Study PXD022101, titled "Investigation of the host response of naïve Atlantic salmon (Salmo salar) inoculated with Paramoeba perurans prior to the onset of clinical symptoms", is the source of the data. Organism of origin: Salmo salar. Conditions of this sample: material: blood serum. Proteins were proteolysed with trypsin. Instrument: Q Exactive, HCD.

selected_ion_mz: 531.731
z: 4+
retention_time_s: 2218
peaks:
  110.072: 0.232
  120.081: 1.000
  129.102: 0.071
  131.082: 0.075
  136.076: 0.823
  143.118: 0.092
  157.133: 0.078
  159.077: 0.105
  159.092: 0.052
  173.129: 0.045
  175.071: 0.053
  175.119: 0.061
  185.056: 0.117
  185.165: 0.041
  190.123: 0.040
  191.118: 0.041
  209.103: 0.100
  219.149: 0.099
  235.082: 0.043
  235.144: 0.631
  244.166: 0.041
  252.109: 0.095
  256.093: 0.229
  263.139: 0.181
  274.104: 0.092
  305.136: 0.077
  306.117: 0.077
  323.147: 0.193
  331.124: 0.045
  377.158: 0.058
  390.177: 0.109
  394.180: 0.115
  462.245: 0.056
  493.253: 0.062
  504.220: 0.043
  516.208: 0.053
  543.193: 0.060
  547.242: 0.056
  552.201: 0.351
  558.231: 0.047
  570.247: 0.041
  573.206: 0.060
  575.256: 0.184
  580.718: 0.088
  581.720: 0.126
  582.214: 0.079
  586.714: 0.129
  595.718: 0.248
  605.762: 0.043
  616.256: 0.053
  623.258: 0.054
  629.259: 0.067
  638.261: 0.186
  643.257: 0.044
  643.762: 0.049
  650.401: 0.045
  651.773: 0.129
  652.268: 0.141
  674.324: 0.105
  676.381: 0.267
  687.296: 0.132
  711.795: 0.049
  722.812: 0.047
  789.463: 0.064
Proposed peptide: YVASGDSAAAGDSLFVANHAY plus a potassium ion in place of a proton (+37.956 Da), site not determined
ID confidence: tentative
Observed mass: 2122.895 Da
Ions assigned: 120.081 Imm-F, 136.076 Imm-Y, 235.144 a(2), 110.072 Imm-H, 256.093 int(DSA-H2O), 323.147 int(ANH), 575.256 y(5), 263.139 b(2), 687.296 y(13)²⁺, 651.773 y(12)²⁺, 394.180 int(ANHA), 390.177 y(3), 674.324 y(6), 159.077 int(AS), 209.103 int(HA), 252.109 int(NH), 274.104 int(DSA), 131.082 int(AS-CO), 616.256 y(11)²⁺, 643.762 y(12)-NH3²⁺ M+1, 558.231 y(5)-NH3, 722.812 y(14)²⁺, 331.124 int(ASGD), 643.257 y(12)-NH3²⁺, 504.220 y(4)